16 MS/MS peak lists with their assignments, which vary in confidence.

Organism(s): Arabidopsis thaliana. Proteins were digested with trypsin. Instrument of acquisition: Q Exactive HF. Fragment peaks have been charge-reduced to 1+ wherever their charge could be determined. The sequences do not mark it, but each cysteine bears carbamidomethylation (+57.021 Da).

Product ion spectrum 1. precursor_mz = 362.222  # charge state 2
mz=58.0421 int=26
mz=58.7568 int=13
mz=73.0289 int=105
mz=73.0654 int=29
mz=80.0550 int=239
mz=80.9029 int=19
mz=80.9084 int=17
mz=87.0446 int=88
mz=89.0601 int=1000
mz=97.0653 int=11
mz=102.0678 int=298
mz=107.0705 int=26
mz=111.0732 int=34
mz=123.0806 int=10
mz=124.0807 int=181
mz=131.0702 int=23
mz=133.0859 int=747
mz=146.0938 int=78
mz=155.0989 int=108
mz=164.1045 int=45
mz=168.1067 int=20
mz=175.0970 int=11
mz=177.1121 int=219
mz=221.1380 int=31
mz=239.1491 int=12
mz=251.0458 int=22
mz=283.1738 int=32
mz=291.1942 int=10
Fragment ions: nothing assigned
Best match: unassigned

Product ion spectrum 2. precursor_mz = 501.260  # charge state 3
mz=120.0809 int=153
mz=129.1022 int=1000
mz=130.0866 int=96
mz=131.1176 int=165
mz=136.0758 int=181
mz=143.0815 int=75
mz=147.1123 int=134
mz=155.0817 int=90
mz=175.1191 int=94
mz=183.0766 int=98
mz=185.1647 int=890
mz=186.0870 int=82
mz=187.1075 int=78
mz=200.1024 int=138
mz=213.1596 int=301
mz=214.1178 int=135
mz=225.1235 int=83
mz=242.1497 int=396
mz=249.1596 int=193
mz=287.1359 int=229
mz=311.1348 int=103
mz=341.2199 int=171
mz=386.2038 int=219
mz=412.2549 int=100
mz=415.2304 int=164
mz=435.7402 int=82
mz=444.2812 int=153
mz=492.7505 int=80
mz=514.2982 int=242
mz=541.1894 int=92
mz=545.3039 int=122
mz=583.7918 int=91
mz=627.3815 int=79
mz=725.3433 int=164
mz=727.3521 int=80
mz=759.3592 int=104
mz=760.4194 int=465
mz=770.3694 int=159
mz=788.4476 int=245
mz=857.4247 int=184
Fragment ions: nothing assigned
Best match: no reliable match

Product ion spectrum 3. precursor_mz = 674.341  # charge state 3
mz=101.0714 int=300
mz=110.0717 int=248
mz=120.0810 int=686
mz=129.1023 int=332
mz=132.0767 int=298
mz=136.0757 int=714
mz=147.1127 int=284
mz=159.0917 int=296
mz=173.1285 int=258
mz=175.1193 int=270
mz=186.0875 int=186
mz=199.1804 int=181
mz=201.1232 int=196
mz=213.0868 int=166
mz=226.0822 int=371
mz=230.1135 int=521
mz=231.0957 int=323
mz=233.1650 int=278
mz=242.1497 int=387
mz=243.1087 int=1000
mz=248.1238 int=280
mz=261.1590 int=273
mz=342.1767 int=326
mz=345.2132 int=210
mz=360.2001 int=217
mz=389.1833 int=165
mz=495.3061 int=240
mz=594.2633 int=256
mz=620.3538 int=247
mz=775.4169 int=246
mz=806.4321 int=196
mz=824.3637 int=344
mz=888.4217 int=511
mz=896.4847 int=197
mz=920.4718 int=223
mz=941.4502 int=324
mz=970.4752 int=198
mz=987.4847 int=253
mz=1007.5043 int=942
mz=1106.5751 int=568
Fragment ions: [(147.1127, "y1 +K"), (775.4169, "y7"), (594.2633, "b6"), (129.1023, "y1-18"), (824.3637, "b8-18"), (101.0714, "Imm-Q"), (110.0717, "Imm-H"), (120.0810, "Imm-F"), (136.0757, "Imm-Y")]
Best match: AHADAQFTYQINAAQMLK
Confidence: tentative, 60%

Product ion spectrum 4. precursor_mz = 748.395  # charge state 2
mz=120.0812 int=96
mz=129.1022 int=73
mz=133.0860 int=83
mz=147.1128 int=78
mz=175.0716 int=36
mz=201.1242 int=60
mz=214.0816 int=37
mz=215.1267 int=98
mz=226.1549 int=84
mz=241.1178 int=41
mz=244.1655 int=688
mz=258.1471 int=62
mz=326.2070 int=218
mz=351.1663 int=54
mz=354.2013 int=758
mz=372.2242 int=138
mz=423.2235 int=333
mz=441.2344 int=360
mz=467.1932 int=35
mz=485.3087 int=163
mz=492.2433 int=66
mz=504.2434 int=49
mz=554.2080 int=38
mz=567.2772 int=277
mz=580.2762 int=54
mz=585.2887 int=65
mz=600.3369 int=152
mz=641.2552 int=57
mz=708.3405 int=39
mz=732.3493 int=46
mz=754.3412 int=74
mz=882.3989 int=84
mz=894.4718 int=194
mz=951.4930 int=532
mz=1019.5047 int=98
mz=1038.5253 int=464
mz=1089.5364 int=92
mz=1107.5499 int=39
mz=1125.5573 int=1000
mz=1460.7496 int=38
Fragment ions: nothing assigned
Best match: no confident match

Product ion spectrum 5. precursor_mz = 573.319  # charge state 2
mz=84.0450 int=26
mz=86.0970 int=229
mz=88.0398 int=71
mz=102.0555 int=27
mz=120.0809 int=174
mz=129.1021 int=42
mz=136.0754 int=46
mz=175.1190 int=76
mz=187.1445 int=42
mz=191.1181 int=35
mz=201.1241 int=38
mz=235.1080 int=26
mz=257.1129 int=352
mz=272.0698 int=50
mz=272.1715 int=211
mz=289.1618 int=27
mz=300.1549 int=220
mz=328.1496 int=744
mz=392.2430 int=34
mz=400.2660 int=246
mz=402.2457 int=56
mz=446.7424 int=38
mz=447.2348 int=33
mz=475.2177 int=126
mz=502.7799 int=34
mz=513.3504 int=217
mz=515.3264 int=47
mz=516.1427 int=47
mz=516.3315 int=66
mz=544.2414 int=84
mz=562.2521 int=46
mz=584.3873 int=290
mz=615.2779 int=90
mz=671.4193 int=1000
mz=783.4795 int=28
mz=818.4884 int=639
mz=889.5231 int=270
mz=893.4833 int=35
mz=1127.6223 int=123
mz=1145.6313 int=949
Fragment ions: nothing assigned
Best match: unassigned

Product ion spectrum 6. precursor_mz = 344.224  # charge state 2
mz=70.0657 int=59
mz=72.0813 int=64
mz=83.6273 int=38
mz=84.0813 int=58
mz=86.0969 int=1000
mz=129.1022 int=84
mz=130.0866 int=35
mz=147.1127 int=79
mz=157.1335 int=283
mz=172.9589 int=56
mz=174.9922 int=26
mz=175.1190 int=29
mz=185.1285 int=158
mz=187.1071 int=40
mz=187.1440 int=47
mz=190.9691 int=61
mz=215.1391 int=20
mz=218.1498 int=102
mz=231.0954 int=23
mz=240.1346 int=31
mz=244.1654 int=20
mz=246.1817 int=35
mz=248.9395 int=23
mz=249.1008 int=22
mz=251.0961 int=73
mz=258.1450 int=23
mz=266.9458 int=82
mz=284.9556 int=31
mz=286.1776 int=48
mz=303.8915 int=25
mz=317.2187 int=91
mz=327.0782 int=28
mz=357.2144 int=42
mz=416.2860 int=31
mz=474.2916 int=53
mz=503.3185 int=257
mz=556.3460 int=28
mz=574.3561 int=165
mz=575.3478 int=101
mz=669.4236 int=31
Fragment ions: [(147.1127, "y1 +K"), (218.1498, "y2 +A"), (317.2187, "y3 +V"), (416.2860, "y4 +V"), (503.3185, "y5 +S"), (574.3561, "y6 +A"), (185.1285, "b2 +LA"), (129.1022, "y1-18"), (130.0866, "y1-17"), (556.3460, "y6-18"), (157.1335, "a2"), (244.1654, "a3"), (187.1071, "internal SV"), (240.1346, "internal ASV-18"), (258.1450, "internal ASV"), (286.1776, "internal SVV"), (357.2144, "internal ASVV"), (72.0813, "Imm-V"), (84.0813, "Imm-K-17"), (86.0969, "Imm-L/I")]
Best match: LASVVAK
Confidence: good, 95%
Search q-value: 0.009 | Residues whose order the peaks leave open: none

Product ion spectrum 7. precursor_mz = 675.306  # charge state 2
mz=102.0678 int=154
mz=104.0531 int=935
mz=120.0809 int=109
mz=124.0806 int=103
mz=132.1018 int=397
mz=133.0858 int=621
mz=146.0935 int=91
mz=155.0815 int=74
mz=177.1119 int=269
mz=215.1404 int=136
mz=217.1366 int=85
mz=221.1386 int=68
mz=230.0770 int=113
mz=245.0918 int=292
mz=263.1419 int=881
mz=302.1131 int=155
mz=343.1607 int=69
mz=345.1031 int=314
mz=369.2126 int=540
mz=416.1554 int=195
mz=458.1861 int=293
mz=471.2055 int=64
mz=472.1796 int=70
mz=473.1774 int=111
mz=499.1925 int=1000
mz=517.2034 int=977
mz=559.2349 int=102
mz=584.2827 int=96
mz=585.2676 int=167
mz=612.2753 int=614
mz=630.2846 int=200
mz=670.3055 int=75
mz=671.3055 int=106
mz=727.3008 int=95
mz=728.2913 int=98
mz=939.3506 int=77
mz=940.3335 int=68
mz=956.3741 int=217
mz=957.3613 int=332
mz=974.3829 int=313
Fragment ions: nothing assigned
Best match: none found

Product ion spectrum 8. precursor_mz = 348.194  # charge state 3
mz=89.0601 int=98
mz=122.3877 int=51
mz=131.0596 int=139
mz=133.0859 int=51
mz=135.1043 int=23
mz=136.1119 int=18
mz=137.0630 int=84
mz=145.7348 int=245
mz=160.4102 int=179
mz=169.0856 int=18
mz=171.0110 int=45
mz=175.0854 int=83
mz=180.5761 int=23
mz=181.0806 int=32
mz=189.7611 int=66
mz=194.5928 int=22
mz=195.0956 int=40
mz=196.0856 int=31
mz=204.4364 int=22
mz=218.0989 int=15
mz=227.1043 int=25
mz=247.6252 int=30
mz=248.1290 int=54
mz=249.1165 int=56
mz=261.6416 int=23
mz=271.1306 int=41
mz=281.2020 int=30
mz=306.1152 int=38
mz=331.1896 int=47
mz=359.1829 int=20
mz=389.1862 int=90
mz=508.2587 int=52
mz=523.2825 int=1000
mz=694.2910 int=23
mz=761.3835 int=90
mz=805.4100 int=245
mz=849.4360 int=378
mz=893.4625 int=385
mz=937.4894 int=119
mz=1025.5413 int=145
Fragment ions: nothing assigned
Best match: no reliable match

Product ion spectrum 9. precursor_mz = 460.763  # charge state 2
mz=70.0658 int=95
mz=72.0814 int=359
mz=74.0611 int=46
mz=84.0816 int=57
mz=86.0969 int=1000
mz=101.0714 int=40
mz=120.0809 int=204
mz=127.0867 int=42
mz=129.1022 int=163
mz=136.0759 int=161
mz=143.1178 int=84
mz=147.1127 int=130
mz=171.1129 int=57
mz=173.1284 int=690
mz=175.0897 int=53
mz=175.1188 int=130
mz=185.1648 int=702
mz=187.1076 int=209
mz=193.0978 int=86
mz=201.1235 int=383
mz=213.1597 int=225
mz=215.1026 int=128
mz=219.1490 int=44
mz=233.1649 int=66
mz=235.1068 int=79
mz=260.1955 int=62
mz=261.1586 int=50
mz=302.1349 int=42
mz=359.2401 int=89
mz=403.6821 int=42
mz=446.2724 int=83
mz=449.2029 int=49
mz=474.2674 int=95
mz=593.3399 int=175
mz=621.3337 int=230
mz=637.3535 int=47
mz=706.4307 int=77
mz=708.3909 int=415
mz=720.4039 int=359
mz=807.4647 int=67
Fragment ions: [(175.1188, "y1 +R"), (359.2401, "y3 +AL"), (474.2674, "y4 +D"), (621.3337, "y5 +F"), (720.4039, "y6 +V"), (201.1235, "b2 +TV"), (74.0611, "a1"), (173.1284, "a2"), (72.0814, "Imm-V"), (86.0969, "Imm-L/I"), (120.0809, "Imm-F")]
Best match: TVVFDALR
Confidence: good, 85%
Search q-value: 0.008 | Residues whose order the peaks leave open: T1-V2, A6-L7

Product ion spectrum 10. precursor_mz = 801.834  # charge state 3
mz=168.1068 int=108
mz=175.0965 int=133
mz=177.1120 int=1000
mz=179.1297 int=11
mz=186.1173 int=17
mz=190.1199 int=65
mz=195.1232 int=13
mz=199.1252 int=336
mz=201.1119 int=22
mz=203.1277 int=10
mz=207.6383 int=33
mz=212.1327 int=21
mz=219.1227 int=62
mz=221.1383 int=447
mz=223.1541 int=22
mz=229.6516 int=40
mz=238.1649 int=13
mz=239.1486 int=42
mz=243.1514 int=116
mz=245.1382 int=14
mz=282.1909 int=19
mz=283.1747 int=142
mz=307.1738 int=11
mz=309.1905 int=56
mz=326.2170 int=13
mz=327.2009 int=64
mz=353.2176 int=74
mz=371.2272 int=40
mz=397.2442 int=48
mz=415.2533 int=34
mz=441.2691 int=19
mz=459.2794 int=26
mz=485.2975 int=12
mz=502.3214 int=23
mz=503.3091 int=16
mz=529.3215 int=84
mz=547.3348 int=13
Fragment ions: nothing assigned
Best match: not identified

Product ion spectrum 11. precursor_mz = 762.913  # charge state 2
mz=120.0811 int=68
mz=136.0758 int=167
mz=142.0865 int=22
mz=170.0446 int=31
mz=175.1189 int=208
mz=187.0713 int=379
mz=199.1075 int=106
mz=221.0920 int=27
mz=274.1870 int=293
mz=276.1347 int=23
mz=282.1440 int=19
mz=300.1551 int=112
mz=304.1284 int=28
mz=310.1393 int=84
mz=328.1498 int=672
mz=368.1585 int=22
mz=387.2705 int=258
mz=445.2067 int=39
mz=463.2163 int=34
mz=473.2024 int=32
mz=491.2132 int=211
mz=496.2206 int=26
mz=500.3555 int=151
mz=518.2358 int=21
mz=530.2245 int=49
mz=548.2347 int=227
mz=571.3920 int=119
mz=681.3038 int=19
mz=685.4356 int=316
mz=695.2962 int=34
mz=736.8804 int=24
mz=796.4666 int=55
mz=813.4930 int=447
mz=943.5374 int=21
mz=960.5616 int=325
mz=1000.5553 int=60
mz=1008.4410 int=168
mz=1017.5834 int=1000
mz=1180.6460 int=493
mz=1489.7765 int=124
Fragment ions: nothing assigned
Best match: none found

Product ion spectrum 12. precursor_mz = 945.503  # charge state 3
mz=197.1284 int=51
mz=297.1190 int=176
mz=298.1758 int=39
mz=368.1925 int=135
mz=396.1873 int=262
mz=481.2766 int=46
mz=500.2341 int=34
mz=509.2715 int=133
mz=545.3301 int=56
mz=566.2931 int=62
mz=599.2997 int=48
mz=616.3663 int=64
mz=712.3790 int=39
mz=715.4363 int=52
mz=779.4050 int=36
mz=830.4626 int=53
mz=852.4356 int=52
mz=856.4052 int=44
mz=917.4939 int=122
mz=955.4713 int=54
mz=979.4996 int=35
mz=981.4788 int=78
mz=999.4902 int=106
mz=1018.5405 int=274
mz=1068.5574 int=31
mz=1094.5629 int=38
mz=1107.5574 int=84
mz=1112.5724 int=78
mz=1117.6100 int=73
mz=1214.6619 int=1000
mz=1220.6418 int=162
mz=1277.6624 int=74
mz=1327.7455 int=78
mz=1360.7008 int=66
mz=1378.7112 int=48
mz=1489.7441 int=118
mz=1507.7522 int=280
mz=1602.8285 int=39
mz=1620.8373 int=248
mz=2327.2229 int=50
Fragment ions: nothing assigned
Best match: unknown

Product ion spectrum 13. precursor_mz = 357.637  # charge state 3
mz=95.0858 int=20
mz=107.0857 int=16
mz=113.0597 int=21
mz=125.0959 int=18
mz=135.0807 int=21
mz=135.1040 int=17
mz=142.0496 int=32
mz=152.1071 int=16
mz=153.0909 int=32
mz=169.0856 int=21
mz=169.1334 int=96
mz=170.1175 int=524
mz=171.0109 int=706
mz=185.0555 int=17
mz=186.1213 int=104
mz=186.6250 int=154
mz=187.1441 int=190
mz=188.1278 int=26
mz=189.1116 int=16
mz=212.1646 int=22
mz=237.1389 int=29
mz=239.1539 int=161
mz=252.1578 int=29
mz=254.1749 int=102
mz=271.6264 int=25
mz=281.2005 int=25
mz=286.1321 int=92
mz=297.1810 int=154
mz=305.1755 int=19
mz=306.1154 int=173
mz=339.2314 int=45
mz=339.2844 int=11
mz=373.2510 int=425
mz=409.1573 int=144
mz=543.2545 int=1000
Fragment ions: nothing assigned
Best match: unidentified

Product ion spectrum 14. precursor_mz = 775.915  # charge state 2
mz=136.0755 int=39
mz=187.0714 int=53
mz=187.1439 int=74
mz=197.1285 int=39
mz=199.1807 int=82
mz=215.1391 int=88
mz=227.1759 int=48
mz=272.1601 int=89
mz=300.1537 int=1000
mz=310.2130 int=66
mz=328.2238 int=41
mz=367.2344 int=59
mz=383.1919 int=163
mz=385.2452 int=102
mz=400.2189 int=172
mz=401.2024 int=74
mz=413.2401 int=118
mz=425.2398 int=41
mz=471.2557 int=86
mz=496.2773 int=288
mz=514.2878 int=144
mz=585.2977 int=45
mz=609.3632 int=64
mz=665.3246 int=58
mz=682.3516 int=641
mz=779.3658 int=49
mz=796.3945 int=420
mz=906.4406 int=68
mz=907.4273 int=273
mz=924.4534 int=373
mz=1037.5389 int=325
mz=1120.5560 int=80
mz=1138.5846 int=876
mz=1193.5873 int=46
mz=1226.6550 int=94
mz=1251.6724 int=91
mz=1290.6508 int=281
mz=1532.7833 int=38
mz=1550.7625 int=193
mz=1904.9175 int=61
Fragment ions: nothing assigned
Best match: unknown

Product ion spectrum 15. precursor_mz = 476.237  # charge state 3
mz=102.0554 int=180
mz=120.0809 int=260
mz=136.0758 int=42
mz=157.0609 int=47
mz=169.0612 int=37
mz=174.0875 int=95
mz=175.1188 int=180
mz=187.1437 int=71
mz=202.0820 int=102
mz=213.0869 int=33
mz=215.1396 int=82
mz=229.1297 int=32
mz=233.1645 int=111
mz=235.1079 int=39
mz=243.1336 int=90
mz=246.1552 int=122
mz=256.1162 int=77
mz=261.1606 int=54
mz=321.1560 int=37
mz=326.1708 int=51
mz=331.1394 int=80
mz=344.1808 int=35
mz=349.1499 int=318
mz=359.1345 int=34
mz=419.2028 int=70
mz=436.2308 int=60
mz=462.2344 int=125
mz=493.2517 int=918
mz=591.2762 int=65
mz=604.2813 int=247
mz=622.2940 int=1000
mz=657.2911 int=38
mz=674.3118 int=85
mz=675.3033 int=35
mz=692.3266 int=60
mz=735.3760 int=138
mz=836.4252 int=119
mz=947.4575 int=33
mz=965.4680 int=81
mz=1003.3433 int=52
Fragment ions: [(175.1188, "y1 +R"), (246.1552, "y2 +A"), (344.1808, "b3 +TEL"), (947.4575, "b8"), (591.2762, "b10^2 +AY"), (229.1297, "y2-17"), (213.0869, "b2-18"), (326.1708, "b3-18"), (102.0554, "Imm-E"), (136.0758, "Imm-Y")]
Best match: TELSQKEMAYAR
Confidence: tentative, 55%

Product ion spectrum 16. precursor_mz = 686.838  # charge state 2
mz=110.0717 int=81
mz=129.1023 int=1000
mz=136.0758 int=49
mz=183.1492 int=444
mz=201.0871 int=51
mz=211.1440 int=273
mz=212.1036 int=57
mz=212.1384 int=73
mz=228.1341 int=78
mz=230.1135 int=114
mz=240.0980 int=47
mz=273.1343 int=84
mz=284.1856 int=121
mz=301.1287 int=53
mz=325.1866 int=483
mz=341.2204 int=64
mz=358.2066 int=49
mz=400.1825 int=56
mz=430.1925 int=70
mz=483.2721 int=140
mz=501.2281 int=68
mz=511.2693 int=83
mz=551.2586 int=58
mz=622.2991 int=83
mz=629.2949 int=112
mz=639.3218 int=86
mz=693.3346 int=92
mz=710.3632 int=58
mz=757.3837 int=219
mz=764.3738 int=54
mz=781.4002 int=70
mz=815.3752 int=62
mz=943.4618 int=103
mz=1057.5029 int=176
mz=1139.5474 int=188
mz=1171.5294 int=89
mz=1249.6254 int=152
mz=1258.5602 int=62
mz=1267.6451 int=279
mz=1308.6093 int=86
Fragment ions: nothing assigned
Best match: no confident match